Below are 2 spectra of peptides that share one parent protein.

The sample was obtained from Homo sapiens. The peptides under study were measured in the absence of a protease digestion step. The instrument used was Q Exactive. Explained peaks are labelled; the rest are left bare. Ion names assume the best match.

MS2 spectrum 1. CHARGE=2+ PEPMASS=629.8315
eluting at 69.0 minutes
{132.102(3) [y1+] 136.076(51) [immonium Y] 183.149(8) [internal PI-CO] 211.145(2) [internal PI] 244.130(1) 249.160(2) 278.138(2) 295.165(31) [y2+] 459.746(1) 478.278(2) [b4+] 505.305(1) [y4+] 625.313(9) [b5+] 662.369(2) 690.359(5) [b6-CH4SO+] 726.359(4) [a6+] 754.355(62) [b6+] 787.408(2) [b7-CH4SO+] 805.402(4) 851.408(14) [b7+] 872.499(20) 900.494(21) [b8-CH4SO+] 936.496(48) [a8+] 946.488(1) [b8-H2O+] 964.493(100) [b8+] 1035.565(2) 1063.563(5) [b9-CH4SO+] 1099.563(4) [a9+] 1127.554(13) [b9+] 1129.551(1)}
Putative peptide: [Gln->pyro-Glu]-QPRLM[Oxidation]EPIYL, 99%

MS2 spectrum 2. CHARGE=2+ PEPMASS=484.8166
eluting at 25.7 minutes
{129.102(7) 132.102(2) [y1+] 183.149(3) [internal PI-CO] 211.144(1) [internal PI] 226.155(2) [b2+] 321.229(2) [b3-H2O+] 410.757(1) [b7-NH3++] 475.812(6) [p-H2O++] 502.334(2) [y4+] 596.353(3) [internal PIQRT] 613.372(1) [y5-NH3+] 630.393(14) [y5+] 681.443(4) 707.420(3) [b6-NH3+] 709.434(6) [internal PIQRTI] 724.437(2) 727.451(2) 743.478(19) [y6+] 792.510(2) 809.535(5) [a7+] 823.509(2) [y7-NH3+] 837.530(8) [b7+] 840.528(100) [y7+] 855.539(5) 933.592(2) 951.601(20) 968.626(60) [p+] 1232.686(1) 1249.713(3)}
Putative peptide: KPIQRTIL, 99%

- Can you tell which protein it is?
  Elongation factor 2 (EEF2, P13639).

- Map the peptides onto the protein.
  KPIQRTIL (445-452), QPRLMEPIYL (737-746).

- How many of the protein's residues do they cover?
  2% coverage, from 18 of 858 residues.